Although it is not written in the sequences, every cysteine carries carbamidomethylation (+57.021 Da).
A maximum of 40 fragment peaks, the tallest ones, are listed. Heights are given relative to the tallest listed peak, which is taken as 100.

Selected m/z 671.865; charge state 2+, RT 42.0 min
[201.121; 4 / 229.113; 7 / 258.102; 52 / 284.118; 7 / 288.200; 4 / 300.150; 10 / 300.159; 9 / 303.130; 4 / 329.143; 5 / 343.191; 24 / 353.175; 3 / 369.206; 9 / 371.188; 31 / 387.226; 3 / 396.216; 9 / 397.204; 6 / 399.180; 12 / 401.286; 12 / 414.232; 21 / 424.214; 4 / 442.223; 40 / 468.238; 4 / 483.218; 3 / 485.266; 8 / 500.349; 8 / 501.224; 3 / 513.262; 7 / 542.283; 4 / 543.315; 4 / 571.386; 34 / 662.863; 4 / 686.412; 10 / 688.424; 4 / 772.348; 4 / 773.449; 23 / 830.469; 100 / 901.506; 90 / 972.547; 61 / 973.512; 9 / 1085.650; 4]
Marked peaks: y2 +LR 288.200; y3 +I 401.286; y4 +V 500.349; y5 +A 571.386; y6 +D 686.412; y7 +S 773.449; y7^2+ 387.226; y8 +G 830.469; y9 +A 901.506; y10 +A 972.547; y11^2+ +L 543.315; b3 +AAD 258.102; b4 +L 371.188; b5 +A 442.223; b6 +A 513.262; b9 +GSD 772.348; b4-H2O 353.175; b5-H2O 424.214; a5 414.232; a6 485.266; p-H2O^2+ 662.863
ID: AADLAAGSDAVILR
Confidence: 0.99
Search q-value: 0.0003; Observed mass: 1341.715 Da; Cleavage: one end was not made by the enzyme; Order taken from the database: A1-D3, L13-R14

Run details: Proteolysis: trypsin.